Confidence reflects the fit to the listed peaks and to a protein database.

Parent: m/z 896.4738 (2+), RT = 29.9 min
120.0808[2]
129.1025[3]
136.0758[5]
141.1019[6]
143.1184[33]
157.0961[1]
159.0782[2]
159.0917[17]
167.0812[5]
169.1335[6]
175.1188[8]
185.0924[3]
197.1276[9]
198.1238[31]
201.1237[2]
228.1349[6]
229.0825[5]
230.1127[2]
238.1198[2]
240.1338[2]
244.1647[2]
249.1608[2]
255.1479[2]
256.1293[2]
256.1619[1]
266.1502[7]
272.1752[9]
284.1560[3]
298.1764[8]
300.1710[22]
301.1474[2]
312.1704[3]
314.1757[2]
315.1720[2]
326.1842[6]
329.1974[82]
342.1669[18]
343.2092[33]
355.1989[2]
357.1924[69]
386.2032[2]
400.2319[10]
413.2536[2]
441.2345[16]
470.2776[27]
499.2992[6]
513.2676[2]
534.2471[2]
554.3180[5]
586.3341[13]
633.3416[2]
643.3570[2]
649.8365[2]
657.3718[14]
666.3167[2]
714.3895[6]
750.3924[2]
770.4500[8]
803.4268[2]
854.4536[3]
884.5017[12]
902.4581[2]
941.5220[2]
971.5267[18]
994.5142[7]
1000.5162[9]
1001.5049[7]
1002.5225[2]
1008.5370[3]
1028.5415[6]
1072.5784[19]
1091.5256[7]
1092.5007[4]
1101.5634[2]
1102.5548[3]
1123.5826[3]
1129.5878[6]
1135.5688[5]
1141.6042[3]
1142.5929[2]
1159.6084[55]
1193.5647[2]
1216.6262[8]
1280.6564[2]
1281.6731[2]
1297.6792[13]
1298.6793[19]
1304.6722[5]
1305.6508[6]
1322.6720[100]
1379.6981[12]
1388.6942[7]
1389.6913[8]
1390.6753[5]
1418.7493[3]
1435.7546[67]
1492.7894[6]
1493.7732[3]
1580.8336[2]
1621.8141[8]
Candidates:
1) (cam)-LWIYSTSNLASGVPAR (leaning)
Observed mass: 1790.933 Da
Matched peaks: 175.1188 (y1), 343.2092 (y3), 499.2992 (y5), 586.3341 (y6), 657.3718 (y7), 770.4500 (y8), 884.5017 (y9), 971.5267 (y10), 1072.5784 (y11), 1159.6084 (y12), 1322.6720 (y13), 1435.7546 (y14), 1621.8141 (y15), 357.1924 (b2), 470.2776 (b3), 633.3416 (b4), 1135.5688 (b9), 326.1842 (y3-NH3), 1141.6042 (y12-H2O), 1142.5929 (y12-NH3), 1304.6722 (y13-H2O), 1305.6508 (y13-NH3), 143.1184 (a1), 329.1974 (a2), 129.1025 (int(GV-CO)), 157.0961 (int(GV)), 159.0782 (int(AS)), 169.1335 (int(VP-CO)), 197.1276 (int(VP)), 228.1349 (int(NL)), 272.1752 (int(WI-CO)), 300.1710 (int(WI)), 386.2032 (int(SNLA)), 136.0758 (immonium Y), 159.0917 (immonium W)

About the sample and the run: The peptides come from proteins digested with trypsin. The fragmentation method was HCD, and the measurements were made on Orbitrap Fusion Lumos.